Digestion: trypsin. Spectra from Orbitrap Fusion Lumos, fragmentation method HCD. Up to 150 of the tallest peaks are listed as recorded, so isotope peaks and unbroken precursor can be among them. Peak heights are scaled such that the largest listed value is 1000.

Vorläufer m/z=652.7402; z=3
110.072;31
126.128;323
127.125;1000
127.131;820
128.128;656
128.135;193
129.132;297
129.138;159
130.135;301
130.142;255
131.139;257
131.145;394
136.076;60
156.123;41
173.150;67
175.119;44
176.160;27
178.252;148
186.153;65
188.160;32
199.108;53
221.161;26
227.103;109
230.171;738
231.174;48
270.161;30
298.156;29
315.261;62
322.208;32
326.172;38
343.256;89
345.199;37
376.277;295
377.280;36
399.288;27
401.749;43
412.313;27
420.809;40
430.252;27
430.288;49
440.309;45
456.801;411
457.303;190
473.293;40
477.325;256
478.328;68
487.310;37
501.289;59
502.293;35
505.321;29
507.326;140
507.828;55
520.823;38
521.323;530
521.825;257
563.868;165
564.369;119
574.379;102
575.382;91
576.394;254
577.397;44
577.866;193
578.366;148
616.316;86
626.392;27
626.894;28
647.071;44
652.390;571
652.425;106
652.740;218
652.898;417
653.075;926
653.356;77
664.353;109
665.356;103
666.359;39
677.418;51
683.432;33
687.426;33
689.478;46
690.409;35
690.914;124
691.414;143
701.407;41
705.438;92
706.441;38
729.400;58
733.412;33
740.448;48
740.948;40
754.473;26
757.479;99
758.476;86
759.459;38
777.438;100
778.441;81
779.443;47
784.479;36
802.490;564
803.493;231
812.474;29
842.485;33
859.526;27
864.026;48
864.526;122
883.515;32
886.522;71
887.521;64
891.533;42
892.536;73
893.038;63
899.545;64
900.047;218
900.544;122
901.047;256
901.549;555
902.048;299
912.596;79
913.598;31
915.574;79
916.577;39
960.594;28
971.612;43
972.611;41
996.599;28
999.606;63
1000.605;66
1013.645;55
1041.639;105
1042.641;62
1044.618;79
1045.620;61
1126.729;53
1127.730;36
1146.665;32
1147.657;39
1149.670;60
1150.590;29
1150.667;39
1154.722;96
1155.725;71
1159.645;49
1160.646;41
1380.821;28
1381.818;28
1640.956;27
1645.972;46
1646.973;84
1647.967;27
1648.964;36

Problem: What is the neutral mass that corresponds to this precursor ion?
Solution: By the relation M = (m/z − 1.00728) × 3, M is 1955.199 Da.

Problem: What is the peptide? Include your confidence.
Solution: (tmt)-PLK(tmt)DELPEVTK(tmt)
Probability correct: 0.99
Also possible: none in contention

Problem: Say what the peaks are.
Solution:
tag reporter 126.128
tag reporter 127.125
tag reporter 127.131
tag reporter 128.128
tag reporter 128.135
tag reporter 129.132
tag reporter 129.138
tag reporter 130.135
tag reporter 130.142
tag reporter 131.139
tag reporter 131.145
tag ion 230.171
tag ion 13C 231.174
internal PEV 326.172
y1 376.277
y1 13C 377.280
b3(2+) 399.288
y5(2+) 401.749
a2 412.313
b2 440.309
b4(2+) 456.801
b4(2+) 13C 457.303
y2 477.325
y2 13C 478.328
b5(2+) 521.323
b5(2+) 13C 521.825
y3 576.394
y3 13C 577.397
b6(2+) 577.866
b6(2+) 13C 578.366
b7(2+) 626.392
b7(2+) 13C 626.894
prec-NH3(3+) 647.071
prec(3+) 652.740
y4-H2O 687.426
b8(2+) 690.914
b8(2+) 13C 691.414
y4 705.438
y4 13C 706.441
b9(2+) 740.448
b9(2+) 13C 740.948
y5-H2O 784.479
y5 802.490
y5 13C 803.493
b4 912.596
b4 13C 913.598
y6 915.574
y6 13C 916.577
a5 1013.645
b5 1041.639
b5 13C 1042.641
y7 1044.618
y7 13C 1045.620
a6 1126.729
a6 13C 1127.730
b6 1154.722
b6 13C 1155.725
y8 1159.645
y8 13C 1160.646
b8 1380.821
b8 13C 1381.818

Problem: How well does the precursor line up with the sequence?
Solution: We calculate m/z 652.7377, so the error is +3.9 ppm.

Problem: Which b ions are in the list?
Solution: b2, b3, b4, b5, b6, b7, b8 and b9.